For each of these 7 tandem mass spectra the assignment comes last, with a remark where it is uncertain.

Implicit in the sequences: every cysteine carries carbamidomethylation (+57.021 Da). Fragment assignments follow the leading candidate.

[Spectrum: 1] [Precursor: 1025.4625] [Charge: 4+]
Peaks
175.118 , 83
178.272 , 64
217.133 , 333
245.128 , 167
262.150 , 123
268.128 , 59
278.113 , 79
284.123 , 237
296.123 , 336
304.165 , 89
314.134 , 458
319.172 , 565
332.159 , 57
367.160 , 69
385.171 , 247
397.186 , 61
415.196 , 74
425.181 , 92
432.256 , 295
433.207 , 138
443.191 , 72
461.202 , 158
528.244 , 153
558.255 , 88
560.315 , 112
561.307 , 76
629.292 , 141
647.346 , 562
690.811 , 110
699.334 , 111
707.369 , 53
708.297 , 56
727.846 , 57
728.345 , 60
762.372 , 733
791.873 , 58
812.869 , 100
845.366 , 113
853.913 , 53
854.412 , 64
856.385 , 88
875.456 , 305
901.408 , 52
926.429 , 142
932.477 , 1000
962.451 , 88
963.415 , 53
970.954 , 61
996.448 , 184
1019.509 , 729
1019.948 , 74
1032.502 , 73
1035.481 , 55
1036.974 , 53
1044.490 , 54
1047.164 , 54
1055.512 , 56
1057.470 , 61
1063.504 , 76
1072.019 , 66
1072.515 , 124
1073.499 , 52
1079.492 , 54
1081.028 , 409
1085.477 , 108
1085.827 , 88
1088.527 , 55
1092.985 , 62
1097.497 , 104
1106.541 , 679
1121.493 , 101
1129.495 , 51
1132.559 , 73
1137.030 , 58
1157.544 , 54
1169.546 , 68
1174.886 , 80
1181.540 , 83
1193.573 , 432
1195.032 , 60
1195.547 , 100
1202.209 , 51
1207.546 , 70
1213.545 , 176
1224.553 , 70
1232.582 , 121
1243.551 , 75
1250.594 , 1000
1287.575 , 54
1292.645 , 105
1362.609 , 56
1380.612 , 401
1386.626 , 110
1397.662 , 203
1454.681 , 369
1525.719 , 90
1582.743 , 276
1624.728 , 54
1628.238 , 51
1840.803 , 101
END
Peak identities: 175.118 y1 +R, 262.150 y2 +S, 319.172 y3 +G, 432.256 y4 +I, 560.315 y5 +Q, 647.346 y6 +S, 762.372 y7 +D, 875.456 y8 +L, 932.477 y9 +G, 1019.509 y10 +S, 1106.541 y11 +S, 1193.573 y12 +S, 1250.594 y13 +G, 1397.662 y14 +F, 699.334 y14++, 1454.681 y15 +G, 727.846 y15++, 1525.719 y16 +A, 1582.743 y17 +G, 791.873 y17++, 1032.502 y22++, 1081.028 y23++ +P, 1213.545 y37+++, 314.134 b3 +[+42.0106]-SSP, 461.202 b4 +F, 558.255 b5 +P, 629.292 b6 +A, 845.366 b8 +DT, 1386.626 b13, 1088.527 y11-H2O, 1232.582 y13-H2O, 1072.019 y23-H2O++, 1072.515 y23-NH3++, 296.123 b3-H2O, 443.191 b4-H2O, 1840.803 b18-H3PO4, 433.207 a4, 217.133 int(PF-CO), 245.128 int(PF), 284.123 int(PAD), 332.159 int(SPF), 385.171 int(PADT), 528.244 int(PFPAD), 728.345 y15++ iso1
Plausible peptides:
1. [+42.0106]-SSPFPADTPSSNRPSNSS[+79.9663]PPPSSIGAGFGSSSGLDSQIGSR, probability 0.45
2. [+42.0106]-SSPFPADTPSSNRPS[+79.9663]NSSPPPSSIGAGFGSSSGLDSQIGSR, probability 0.20
3. [+42.0106]-SSPFPADTPSSNRPSNS[+79.9663]SPPPSSIGAGFGSSSGLDSQIGSR, probability 0.10
4. [+42.0106]-SSPFPADTPSSNRPSNSSPPPS[+79.9663]SIGAGFGSSSGLDSQIGSR, probability 0.05
Same sequence; the site is what is uncertain.

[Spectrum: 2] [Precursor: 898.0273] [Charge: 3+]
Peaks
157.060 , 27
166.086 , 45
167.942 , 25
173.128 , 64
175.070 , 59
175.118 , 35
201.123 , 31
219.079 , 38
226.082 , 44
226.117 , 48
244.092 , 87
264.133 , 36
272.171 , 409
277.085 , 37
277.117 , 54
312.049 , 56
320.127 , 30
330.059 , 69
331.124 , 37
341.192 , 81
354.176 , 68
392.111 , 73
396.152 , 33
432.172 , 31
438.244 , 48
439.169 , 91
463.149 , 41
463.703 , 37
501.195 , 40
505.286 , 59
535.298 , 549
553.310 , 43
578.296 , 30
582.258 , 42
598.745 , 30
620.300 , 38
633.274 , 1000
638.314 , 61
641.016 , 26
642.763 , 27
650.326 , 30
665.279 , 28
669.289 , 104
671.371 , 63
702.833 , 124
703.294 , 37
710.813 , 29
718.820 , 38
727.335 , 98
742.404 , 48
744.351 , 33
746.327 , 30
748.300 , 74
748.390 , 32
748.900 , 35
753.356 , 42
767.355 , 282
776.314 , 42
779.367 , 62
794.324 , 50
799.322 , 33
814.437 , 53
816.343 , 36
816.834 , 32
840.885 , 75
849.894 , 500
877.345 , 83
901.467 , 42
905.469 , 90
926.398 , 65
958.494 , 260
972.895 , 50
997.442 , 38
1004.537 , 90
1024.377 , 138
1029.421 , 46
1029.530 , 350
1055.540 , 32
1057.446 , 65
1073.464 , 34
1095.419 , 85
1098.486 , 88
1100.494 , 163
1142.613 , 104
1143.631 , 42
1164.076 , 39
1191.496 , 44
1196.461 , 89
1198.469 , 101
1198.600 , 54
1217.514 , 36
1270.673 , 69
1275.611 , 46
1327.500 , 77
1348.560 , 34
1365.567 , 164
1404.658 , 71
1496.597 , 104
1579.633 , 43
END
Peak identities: 175.118 y1 +R, 272.171 y2 +P, 439.169 y3 +S[+79.9663], 633.274 y5 +PP, 748.300 y6 +D, 877.345 y7 +E, 1024.377 y8 +M[+15.9949], 1095.419 y9 +A, 1196.461 y10 +T, 1327.500 y11 +M, 175.070 b2 +SS, 1365.567 b13, 1496.597 b14 +M, 799.322 b15++ +T, 972.895 b18++ +AM[+15.9949]E, 341.192 y3-H3PO4, 438.244 y4-H3PO4, 535.298 y5-H3PO4, 650.326 y6-H3PO4, 779.367 y7-H3PO4, 926.398 y8-H3PO4, 463.703 y8-H3PO4++, 997.442 y9-H3PO4, 1098.486 y10-H3PO4, 157.060 b2-H2O, 244.092 b3-H2O, 331.124 b4-H2O, 432.172 b5-H2O, 746.327 b8-H2O, 1057.446 b11-H3PO4, 1579.633 b15-H2O, 173.128 int(SL-CO), 201.123 int(SL), 219.079 int(AM[+15.9949]), 277.085 int(M[+15.9949]E), 320.127 int(TAM[+15.9949]), 392.111 int(M[+15.9949]ED), 463.149 int(AM[+15.9949]ED)
Plausible peptides:
1. SSSSTSLNSHS[+79.9663]PLMTAM[+15.9949]EDPPS[+79.9663]PR, probability 0.45
2. SSSSTS[+79.9663]LNSHSPLMTAM[+15.9949]EDPPS[+79.9663]PR, probability 0.15
3. SSSSTSLNS[+79.9663]HSPLMTAM[+15.9949]EDPPS[+79.9663]PR, probability 0.15
4. SSS[+79.9663]STSLNSHSPLMTAM[+15.9949]EDPPS[+79.9663]PR, probability 0.10
Same sequence; the site is what is uncertain.

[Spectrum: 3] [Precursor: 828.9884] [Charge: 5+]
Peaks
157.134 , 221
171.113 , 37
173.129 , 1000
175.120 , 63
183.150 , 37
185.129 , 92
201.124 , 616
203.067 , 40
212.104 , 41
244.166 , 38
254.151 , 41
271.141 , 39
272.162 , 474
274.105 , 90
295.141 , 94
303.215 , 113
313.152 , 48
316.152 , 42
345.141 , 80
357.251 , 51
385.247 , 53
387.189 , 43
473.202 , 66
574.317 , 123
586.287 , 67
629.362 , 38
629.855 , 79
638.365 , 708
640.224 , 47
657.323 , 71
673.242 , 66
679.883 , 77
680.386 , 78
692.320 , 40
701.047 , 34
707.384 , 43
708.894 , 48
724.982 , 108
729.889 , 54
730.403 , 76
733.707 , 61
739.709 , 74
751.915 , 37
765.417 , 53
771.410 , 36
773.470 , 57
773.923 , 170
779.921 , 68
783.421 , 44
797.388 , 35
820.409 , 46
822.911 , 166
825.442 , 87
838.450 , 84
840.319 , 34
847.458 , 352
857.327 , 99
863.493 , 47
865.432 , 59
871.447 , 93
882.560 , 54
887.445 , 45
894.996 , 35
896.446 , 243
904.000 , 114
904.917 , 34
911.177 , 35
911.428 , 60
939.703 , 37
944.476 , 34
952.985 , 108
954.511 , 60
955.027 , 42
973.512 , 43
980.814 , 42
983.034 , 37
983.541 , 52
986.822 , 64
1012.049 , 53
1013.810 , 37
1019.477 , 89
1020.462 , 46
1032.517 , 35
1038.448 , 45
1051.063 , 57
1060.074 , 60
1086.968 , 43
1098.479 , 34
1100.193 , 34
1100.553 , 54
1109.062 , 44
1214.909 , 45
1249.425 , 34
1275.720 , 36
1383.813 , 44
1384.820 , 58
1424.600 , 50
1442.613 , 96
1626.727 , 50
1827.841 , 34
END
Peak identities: none made
Plausible peptides: no confident match

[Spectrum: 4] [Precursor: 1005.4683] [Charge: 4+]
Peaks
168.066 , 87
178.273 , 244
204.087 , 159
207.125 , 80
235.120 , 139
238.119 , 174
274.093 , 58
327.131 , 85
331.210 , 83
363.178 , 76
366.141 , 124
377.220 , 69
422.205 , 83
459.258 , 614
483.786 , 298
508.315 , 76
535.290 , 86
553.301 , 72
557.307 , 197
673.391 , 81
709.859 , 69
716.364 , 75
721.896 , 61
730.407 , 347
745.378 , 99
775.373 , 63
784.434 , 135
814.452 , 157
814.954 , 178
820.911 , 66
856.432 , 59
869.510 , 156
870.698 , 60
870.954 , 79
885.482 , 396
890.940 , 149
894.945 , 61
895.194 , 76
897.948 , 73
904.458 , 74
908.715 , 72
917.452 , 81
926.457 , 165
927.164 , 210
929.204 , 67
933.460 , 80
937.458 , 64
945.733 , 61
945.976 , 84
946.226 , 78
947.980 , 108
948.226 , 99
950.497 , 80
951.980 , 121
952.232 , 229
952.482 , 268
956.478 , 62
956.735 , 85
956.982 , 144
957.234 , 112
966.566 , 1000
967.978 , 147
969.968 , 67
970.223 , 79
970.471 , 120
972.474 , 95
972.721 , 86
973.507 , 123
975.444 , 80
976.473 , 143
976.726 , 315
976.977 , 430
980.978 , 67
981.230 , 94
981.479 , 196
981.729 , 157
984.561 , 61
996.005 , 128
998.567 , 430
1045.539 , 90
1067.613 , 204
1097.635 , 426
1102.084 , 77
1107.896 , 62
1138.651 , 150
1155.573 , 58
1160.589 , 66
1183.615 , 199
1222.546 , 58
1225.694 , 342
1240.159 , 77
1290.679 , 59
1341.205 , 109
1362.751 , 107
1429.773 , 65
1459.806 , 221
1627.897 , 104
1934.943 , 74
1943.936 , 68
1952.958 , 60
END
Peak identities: none made
Plausible peptides: unassigned

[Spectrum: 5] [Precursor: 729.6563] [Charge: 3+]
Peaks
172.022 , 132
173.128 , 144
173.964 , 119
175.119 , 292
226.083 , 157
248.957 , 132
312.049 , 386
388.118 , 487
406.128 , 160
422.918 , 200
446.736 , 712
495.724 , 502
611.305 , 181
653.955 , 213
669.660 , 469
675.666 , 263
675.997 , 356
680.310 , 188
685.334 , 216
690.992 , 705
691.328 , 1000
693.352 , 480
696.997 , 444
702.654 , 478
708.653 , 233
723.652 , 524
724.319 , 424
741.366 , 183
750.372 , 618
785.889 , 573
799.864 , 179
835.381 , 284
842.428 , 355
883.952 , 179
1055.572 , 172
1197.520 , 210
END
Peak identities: none made
Plausible peptides: unknown

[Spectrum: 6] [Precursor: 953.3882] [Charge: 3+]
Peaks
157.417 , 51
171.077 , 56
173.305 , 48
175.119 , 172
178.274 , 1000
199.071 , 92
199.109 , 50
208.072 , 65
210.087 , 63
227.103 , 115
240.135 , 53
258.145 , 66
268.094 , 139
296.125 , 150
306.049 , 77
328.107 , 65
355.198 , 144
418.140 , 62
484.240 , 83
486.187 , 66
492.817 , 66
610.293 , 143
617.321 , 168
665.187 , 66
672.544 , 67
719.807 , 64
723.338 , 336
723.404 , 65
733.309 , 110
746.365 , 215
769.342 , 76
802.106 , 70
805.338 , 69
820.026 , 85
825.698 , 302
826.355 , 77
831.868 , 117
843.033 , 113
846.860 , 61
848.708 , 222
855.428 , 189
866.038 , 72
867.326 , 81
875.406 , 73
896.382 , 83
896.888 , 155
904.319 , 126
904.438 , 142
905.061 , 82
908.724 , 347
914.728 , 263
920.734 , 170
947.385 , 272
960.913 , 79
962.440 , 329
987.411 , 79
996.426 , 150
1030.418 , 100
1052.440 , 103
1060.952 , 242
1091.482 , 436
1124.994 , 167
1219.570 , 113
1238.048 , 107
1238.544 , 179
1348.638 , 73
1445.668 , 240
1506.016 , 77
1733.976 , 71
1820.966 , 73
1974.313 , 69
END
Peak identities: 175.119 y1 +R, 617.321 y5, 746.365 y6 +E, 875.406 y7 +E, 962.440 y8 +S, 1091.482 y9 +E, 1219.570 y10 +K, 610.293 y10++, 1348.638 y11 +E, 1445.668 y12 +P, 723.338 y12++, 831.868 y14++ +GC, 896.382 y15++ +E, 960.913 y16++ +E, 996.426 y17++ +A, 1060.952 y18++ +E, 1124.994 y19++ +K, 1238.048 y21++ +PE, 825.698 y21+++, 867.326 b7, 987.411 y17-H2O++, 1052.440 y18-NH3++, 199.071 b2-H2O, 769.342 b7-H3PO4, 920.734 precursor-H3PO4+++, 947.385 precursor-H2O+++, 199.109 int(PE-CO), 227.103 int(PE), 240.135 int(EK-H2O), 258.145 int(EK), 355.198 int(PEK), 484.240 int(PEKE), 896.888 y15++ iso1, 1238.544 y21++ iso1
Plausible peptides:
1. ESS[+79.9663]PEKEAEEGCPEKESEEGCPKR, probability 0.70
2. ES[+79.9663]SPEKEAEEGCPEKESEEGCPKR, probability 0.30
Same sequence; the site is what is uncertain.

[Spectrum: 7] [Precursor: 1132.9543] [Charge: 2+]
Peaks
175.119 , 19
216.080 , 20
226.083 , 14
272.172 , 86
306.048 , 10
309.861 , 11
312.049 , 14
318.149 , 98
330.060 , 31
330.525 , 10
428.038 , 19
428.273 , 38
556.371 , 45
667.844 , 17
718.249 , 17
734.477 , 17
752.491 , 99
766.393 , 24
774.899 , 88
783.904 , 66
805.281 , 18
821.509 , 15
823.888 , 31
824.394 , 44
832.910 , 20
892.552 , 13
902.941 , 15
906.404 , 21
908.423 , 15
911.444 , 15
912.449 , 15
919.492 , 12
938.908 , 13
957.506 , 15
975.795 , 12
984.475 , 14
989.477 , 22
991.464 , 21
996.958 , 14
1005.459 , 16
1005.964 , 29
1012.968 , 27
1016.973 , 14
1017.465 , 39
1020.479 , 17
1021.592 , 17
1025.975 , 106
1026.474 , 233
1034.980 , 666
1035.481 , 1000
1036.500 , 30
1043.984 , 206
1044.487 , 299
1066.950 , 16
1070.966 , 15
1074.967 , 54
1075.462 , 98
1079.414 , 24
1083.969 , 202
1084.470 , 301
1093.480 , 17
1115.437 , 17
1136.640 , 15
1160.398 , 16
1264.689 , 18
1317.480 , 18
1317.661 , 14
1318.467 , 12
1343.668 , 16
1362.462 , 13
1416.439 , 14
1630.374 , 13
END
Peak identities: 175.119 y1 +R, 272.172 y2 +P, 428.273 y3 +R, 556.371 y4 +K, 752.491 y6 +PV, 919.492 y7 +S[+79.9663], 821.509 y7-H3PO4, 892.552 y8-H3PO4, 1021.592 y9-H3PO4, 1264.689 y11-H3PO4, 783.904 y14-H3PO4++, 823.888 y14-H2O++, 718.249 b7-H3PO4, 805.281 b8-H3PO4, 1083.969 precursor-H3PO4++, 824.394 y14-H2O++ iso1, 1084.470 precursor-H3PO4++ iso1
Plausible peptides:
1. S[+79.9663]CGTDSQSENEAS[+79.9663]PVKRPR, probability 0.80
2. SCGT[+79.9663]DSQSENEAS[+79.9663]PVKRPR, probability 0.15
Same sequence; the site is what is uncertain.

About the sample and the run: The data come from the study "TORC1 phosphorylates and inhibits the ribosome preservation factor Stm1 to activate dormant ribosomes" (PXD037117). Organisms in this study: Saccharomyces cerevisiae and Homo sapiens. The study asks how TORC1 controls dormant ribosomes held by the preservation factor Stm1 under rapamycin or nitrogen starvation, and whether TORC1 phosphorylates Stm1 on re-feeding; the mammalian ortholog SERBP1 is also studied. Measurements were performed with Orbitrap Fusion Lumos as the instrument.